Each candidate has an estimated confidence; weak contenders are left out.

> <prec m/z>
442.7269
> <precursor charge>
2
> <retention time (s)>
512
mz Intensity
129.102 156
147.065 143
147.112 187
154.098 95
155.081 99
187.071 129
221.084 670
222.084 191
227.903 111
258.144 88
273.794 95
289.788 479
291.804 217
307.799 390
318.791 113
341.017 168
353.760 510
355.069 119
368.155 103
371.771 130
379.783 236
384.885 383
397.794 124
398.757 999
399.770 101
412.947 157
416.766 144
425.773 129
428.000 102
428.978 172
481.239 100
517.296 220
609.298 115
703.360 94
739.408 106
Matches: unidentified

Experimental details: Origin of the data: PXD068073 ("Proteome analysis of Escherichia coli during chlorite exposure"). Sampled organism(s): Escherichia coli. The digestion used trypsin. The mass spectrometer used for acquisition was Orbitrap Astral.